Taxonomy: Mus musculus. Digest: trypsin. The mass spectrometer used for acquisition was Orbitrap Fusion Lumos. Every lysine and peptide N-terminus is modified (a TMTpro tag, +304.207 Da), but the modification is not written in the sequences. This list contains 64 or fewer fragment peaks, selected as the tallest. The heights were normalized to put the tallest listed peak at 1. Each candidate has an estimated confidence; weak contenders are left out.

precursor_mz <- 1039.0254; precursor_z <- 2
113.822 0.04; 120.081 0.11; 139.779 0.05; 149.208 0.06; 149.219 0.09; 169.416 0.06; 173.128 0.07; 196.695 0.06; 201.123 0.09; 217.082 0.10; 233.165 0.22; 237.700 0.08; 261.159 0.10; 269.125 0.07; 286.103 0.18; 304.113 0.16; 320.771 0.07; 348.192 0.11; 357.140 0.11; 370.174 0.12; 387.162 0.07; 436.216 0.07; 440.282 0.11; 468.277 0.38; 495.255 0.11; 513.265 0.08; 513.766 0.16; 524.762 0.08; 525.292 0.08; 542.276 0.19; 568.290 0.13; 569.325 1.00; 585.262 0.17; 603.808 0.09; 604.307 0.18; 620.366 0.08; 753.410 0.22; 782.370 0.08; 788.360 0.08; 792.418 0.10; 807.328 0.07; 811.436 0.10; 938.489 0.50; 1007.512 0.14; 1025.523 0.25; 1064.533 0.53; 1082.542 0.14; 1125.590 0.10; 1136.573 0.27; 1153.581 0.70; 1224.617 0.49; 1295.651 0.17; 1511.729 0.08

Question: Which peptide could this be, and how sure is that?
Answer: YTPSGQSGAAASESLFIS (firm, 99%)

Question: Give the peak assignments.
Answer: {"b2": 569.325, "b9": 1153.581, "b8-H2O": 1064.533, "b6": 938.489, "b10": 1224.617, "b1": 468.277, "b7": 1025.523, "LF-CO internal": 233.165, "b4": 753.410, "SES-H2O internal": 286.103, "b11": 1295.651, "SES internal": 304.113, "b7-H2O": 1007.512, "b8": 1082.542, "PSGQ internal": 370.174, "a1": 440.282, "immonium F": 120.081, "y3-H2O": 348.192, "SE internal": 217.082, "LF internal": 261.159, "b5-H2O": 792.418, "a9": 1125.590, "y2-H2O": 201.123, "b13": 1511.729}